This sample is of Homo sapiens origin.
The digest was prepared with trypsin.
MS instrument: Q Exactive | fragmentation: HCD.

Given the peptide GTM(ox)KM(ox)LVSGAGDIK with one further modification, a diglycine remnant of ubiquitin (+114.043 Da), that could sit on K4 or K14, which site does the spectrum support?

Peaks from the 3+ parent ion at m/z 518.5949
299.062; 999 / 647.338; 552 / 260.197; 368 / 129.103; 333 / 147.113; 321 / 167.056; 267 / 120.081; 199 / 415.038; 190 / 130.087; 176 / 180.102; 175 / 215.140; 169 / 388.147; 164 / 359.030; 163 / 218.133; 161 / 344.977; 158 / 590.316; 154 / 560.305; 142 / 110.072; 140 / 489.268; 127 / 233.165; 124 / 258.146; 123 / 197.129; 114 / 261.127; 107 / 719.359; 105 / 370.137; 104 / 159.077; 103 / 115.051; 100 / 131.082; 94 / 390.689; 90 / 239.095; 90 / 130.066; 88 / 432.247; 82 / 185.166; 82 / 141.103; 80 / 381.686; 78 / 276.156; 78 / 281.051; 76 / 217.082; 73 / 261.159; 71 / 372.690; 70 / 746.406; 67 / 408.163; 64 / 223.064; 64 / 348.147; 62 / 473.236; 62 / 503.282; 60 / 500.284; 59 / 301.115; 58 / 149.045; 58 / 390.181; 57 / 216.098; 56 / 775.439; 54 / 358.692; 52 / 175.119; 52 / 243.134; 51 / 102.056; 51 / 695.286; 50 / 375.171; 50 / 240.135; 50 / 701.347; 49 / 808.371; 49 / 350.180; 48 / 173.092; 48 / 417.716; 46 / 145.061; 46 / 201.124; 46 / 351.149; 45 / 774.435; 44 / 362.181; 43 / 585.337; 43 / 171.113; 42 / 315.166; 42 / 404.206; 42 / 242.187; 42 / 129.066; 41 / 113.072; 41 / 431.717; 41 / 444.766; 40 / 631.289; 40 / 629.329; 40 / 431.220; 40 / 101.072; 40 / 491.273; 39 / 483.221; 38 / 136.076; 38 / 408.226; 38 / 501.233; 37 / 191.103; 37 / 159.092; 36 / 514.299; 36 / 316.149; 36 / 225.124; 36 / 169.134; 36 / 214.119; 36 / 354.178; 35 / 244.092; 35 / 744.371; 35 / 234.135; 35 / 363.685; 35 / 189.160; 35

The modification resides on K4; written in full, GTM(ox)K(gg)M(ox)LVSGAGDIK. Fits K4, not K14: y1 at 147.113, y2 at 260.197 and y7 at 647.338.

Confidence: almost certain
Fragment ions: y7 at 647.338 | y2 at 260.197 | y1-H2O at 129.103 | y1 at 147.113 | y1-NH3 at 130.087 | y6 at 560.305 | b2 at 159.077 | a2 at 131.082 | y4 at 432.247 | y8 at 746.406 | b5^2 at 348.147 | y5 at 503.282 | int. GAGD at 301.115 | int. SGA at 216.098 | b5 at 695.286 | b6 at 808.371 | y7-H2O^2 at 315.166 | y2-H2O at 242.187 | b5-CH4SO at 631.289 | y7-H2O at 629.329 | int. AGD at 244.092 | b6-CH4SO at 744.371